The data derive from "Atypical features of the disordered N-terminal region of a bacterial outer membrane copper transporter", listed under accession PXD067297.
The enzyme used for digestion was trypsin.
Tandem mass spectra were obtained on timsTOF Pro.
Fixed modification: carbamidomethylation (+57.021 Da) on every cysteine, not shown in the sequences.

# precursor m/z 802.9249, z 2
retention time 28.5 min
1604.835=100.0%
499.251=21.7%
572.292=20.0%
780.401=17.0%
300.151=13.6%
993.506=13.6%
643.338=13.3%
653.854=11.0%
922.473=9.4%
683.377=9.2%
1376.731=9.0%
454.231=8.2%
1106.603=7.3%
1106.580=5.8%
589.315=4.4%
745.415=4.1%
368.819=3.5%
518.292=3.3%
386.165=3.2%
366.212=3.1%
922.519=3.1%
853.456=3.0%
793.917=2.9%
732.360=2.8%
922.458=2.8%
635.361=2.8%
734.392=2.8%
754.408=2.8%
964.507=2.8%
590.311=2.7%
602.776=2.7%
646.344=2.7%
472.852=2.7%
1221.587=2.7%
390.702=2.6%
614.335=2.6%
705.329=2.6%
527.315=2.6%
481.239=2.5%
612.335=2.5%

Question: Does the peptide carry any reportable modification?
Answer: No modifications to list.

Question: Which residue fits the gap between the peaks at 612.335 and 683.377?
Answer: Spacing 71.042 -> alanine (A), residue mass 71.037.

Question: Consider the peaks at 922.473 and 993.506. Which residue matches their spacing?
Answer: Delta = 71.033; match: alanine (A) (residue mass 71.037).

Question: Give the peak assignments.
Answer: y(7) 643.338, y(8) +H 780.401, y(10) +AA 922.473, y(11) +A 993.506, y(12) +L 1106.603, y(13)^2 +A 589.315, y(16) +AAG 1376.731, y(17)^2 +L 745.415, b(3) +DLA 300.151, b(6) +AGA 499.251, b(7) +L 612.335, b(8) +A 683.377, b(9) +A 754.408, b(6)-H2O 481.239, precursor-H2O^2 793.917, precursor 1604.835

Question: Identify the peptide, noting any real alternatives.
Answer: DLAAGALAAAHAPAAADK
Confidence in the match: 0.99

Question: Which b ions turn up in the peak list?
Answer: b3, b6, b7, b8 and b9.